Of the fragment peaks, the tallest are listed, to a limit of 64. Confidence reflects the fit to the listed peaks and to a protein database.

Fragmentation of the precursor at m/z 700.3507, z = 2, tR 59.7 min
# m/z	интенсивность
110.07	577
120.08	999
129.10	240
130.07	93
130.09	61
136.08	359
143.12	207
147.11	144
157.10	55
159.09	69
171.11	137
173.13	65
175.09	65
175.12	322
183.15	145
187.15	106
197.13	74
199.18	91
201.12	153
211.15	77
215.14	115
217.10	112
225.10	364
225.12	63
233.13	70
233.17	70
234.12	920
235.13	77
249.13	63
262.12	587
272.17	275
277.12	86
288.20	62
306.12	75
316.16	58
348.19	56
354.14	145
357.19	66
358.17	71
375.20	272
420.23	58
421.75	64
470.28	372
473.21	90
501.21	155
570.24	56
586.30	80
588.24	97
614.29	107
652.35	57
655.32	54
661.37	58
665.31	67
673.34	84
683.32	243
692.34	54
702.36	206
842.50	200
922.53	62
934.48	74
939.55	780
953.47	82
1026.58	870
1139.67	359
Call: GLFEYEIQSWK
Confidence in the match: 98%
Formula: C67H94N14O19; Calculated monoisotopic mass: 1398.6820 Da; Precursor mass error: +3.5 ppm; Explained intensity: 21%; Bond coverage: 5 of 10; Residues whose order the peaks leave open: G1-L2, F3-E4, Y5-E6, I7-Q8, S9-W10
Peak assignments: 147.11 -> y1 | 420.23 -> y3 | 661.37 -> y5 | 953.47 -> y7 | 171.11 -> b2 | 129.10 -> y1-H2O | 130.09 -> y1-NH3 | 316.16 -> y2-NH3 | 143.12 -> a2 | 120.08 -> Imm-F | 136.08 -> Imm-Y | 159.09 -> Imm-W

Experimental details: Peptides were generated by digestion with trypsin. Precursors were fragmented using HCD.